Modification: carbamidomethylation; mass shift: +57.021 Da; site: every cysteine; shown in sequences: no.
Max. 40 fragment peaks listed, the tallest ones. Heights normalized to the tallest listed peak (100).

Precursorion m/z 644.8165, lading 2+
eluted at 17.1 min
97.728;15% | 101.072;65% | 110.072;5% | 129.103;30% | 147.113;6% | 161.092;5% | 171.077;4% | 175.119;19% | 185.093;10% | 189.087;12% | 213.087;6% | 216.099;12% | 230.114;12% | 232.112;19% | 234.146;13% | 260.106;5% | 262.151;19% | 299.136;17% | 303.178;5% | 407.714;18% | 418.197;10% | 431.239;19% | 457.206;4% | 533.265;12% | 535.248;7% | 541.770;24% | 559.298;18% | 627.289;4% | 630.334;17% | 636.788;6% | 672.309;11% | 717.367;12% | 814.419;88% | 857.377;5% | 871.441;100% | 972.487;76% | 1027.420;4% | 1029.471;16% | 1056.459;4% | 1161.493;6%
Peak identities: y1 (175.12); y2 (303.18); y3 (431.24); y4 (559.30); y5 (630.33); y6 (717.37); y7 (814.42); y7(2+) (407.71); y8 (871.44); y9 (972.49); b2 (189.09); b4 (418.20); y10-H2O(2+) (541.77); b2-H2O (171.08); b3-H2O (299.14); b5-H2O (457.21); a2 (161.09); PS internal (185.09); SQ internal (216.10); QT internal (230.11); imm(Q) (101.07)
Peptide: TSQTGPSAQQQR [high]
Modified residues: none
Precursor error: +1.3 ppm
Cleavages seen: 10 of 11
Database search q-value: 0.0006
Taxon: Mus musculus
Measured neutral mass: 1287.618 Da
Order taken from the database: T1-S2

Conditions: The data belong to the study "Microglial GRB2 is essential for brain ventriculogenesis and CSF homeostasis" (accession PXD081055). Sampled organism(s): Mus musculus. The study asks how loss of the adaptor protein GRB2 in microglia affects brain development and cerebrospinal fluid homeostasis. Whole brains from control (Grb2 fl/fl) mice and hydrocephalic mice with microglia-specific Grb2 deletion (Cx3cr1-Cre Grb2 fl/fl) were compared by label-free proteomics. Conditions of this sample: material: whole brain; genotype: wild type (Grb2 fl/fl control). Digestion was done with trypsin. MS instrument: Q Exactive Plus | fragmentation: HCD.